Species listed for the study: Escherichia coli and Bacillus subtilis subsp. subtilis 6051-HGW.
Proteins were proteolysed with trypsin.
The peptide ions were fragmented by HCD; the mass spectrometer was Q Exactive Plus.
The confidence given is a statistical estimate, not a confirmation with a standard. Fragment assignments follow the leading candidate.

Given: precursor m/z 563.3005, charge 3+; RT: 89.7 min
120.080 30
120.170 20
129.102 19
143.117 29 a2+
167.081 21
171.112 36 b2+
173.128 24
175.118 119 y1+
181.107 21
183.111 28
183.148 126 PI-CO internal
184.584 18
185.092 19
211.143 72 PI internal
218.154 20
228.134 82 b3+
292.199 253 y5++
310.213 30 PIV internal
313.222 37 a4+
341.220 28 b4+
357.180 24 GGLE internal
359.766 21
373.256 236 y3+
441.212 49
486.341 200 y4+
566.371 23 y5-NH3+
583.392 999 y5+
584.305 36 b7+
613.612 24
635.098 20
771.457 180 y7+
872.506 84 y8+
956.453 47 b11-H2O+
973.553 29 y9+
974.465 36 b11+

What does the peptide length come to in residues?
Its length is 17 residues.

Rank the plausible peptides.
LGGLEGGMTTGMPIVVR (prob. 0.99)

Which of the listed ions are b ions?
b2, b3, b4, b7 and b11.

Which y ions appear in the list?
y1, y3, y4, y5, y7, y8 and y9.

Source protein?
Chorismate synthase (aroC, P31104, Bacillus subtilis), residues 293 to 309.